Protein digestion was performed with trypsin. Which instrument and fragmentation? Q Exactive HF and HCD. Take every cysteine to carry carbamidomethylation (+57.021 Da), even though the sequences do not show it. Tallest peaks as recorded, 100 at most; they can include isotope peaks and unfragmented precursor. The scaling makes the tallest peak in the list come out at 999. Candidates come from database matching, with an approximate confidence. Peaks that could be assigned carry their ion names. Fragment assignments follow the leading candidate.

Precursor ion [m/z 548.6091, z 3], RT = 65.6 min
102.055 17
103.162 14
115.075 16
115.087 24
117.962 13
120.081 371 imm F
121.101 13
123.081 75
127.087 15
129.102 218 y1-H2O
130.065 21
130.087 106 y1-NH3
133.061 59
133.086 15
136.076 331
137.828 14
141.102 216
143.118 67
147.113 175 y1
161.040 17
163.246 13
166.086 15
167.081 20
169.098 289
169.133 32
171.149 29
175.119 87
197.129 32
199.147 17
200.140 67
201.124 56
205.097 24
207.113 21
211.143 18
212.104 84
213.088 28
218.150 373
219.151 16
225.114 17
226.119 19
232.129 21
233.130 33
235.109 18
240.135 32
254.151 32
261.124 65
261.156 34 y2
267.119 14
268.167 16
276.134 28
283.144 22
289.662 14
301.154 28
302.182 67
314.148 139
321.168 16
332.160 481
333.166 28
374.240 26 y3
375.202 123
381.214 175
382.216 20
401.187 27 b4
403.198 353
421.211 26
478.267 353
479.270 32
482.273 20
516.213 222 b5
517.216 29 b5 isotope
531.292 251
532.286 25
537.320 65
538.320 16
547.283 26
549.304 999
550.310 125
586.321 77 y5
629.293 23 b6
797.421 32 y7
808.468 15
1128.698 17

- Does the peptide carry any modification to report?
  Yes. To be listed: acetylation on the N-terminus.

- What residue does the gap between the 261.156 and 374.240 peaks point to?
  The interval measures 113.084 and matches leucine or isoleucine (L/I), residue mass 113.084.

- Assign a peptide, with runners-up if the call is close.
  1. [+42.0106]-VAGMDLFAPNPDINK (0.99)

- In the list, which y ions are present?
  y1, y2, y3, y5 and y7.